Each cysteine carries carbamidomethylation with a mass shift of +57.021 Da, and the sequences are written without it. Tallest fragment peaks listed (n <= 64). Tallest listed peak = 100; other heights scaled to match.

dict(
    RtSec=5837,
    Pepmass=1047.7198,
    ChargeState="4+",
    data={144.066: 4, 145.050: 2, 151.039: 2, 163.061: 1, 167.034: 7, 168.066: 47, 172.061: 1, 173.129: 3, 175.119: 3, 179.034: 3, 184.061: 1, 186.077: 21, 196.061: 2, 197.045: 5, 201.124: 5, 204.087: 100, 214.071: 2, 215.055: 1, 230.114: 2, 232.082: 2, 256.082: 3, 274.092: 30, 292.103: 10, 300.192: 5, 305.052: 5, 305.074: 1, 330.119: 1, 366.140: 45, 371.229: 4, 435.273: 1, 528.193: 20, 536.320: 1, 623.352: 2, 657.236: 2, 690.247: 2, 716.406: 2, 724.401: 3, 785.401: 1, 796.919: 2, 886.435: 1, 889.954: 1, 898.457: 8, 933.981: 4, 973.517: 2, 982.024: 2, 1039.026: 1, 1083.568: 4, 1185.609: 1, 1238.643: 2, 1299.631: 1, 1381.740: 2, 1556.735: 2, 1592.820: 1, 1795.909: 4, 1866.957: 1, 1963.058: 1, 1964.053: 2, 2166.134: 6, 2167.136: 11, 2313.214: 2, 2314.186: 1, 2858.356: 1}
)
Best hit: TVVAPSTEGGLNLTSTFLR carrying about 2223 Da of N-glycan of unsettled composition, taking the precursor as the M+2 isotope peak
Confidence: strong, 90%
Alternative assignments: none found
Measured neutral mass: 4186.850 Da
Assignments: oxonium HexNAc fragment (144.07); oxonium HexNAc-2H2O (168.07); a2 (173.13); y1 (175.12); oxonium HexNAc-H2O (186.08); b2 (201.12); oxonium HexNAc (204.09); b3 (300.19); oxonium HexHexNAc (366.14); b4 (371.23); y3 (435.27); oxonium Hex2HexNAc (528.19); y4 (536.32); y5 (623.35); y6 (724.40); b8 (785.40); y15 2+ (796.92); Y0 2+ (982.02); Y1 2+ (1083.57); y15 (1592.82); Y0 (1963.06); Y0 iso1 (1964.05); Y1 (2166.13); Y1 iso1 (2167.14)

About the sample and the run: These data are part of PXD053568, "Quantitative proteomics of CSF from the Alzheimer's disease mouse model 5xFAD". This one is from Mus musculus. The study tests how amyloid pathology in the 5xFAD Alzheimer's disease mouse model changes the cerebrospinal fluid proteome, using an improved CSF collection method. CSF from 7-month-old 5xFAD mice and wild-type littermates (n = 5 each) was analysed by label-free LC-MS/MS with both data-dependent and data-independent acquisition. The sample: material: cerebrospinal fluid. The protease here was trypsin. Instrument: Q Exactive HF; fragmentation: HCD.